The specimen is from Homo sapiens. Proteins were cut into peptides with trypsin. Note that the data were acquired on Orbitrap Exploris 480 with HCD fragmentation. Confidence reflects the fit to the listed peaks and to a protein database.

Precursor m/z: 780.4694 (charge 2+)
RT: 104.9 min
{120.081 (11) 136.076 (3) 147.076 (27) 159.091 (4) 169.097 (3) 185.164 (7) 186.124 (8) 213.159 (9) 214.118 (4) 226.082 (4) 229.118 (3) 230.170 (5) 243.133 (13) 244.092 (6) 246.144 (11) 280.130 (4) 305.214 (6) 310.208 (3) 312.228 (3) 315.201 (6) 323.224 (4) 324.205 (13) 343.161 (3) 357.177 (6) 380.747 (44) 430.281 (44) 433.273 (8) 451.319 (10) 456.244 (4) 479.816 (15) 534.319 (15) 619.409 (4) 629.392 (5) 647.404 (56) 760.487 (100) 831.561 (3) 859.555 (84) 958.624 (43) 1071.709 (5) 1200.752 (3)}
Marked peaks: 147.08 y1, 246.14 y2, 433.27 b1, 534.32 b2, 647.40 b3, 760.49 b4, 859.56 b5, 958.62 b6, 1071.71 b7, 1200.75 b8, 229.12 y2-NH3, 343.16 y3-NH3, 629.39 b3-H2O, 619.41 a3, 831.56 a5, 185.16 int. IV-CO, 186.12 int. NV-CO, 213.16 int. IV, 214.12 int. NV, 226.08 int. EN-H2O, 243.13 int. LE, 244.09 int. EN, 312.23 int. IVV, 357.18 int. LEN, 456.24 int. VLEN, 305.21 tag ion
Proposed sequence: (tmtpro)-QTIIVVLENVQ - 99%
Mods: a TMTpro tag on the N-terminus
Elemental formula: C64[13C]7H123N15[15N]2O21
Precursor error: -0.8 ppm
From protein: Apolipoprotein B-100 (APOB, P04114)
Location: 2086-2096
Termini: one end was not made by the enzyme